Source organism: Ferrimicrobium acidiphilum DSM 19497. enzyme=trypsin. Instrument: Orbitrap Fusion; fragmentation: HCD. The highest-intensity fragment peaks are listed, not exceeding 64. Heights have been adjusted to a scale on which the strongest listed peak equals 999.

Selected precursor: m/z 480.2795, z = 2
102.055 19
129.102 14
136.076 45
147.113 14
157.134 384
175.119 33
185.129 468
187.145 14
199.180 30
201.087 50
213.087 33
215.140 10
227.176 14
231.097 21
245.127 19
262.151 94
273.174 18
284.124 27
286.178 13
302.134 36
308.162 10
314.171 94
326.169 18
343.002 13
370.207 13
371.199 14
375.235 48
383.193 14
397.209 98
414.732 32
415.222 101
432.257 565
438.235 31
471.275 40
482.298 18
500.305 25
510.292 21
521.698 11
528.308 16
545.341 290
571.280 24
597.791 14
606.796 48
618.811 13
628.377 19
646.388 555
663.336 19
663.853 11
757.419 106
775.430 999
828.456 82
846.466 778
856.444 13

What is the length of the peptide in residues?
Length: 9 residues.

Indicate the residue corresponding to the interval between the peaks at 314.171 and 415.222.
The interval measures 101.051 and matches threonine (T), residue mass 101.048.

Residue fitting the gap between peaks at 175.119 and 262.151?
It works out to 87.032, which fits serine (S) (residue mass 87.032).

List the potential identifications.
IAETIGISR [99%]

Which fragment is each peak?
175.119 [y1] | 262.151 [y2] | 375.235 [y3] | 432.257 [y4] | 545.341 [y5] | 273.174 [y5^2] | 646.388 [y6] | 775.430 [y7] | 846.466 [y8] | 185.129 [b2] | 314.171 [b3] | 415.222 [b4] | 528.308 [b5] | 245.127 [y2-17] | 628.377 [y6-18] | 757.419 [y7-18] | 828.456 [y8-18] | 414.732 [y8-18^2] | 397.209 [b4-18] | 510.292 [b5-18] | 157.134 [a2] | 286.178 [a3] | 500.305 [a5] | 471.275 [prec-18^2] | 187.145 [TI-28 internal] | 201.087 [AE internal] | 213.087 [ET-18 internal] | 215.140 [TI internal] | 231.097 [ET internal] | 284.124 [AET-18 internal] | 302.134 [AET internal] | 102.055 [immonium E]

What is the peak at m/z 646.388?
m/z 646.388 is due to y6, that is, the last 6 residues (TIGISR), charge 1+.